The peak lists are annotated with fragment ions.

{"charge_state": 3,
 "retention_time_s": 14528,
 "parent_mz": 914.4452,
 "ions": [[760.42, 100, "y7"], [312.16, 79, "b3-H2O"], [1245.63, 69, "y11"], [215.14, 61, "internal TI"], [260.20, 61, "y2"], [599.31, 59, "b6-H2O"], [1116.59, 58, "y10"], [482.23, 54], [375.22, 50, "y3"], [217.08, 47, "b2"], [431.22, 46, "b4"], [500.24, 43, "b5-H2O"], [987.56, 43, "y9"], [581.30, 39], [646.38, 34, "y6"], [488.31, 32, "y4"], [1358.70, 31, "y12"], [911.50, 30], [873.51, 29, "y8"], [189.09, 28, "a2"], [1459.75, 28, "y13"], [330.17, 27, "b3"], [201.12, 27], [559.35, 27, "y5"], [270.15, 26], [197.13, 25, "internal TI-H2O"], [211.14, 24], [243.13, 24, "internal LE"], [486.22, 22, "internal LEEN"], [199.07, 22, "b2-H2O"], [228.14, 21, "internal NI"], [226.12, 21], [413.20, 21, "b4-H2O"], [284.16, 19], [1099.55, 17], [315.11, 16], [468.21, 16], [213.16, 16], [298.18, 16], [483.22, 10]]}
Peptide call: DTITSVVDGYC(+57.02)ATLEENINSALDIK
Conf.: confident, 99%
PTMs: carbamidomethylation on C11 | Elemental formula: C116H189N29O45S | Calculated monoisotopic mass: 2740.3113 Da | Precursor mass error: +0.9 ppm | Share of listed intensity explained: 77% | From protein: Conserved oligomeric Golgi complex subunit 5 (COG5, Q9UP83) | Position in protein: 274-298 | Order not fixed by the main ion series: D1-T2, S5-A12, I24-K25

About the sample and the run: The sample was prepared from Homo sapiens. Sample details: material: cell line; strain: HEYA8. Enzyme: trypsin. Fragment ions were generated by HCD.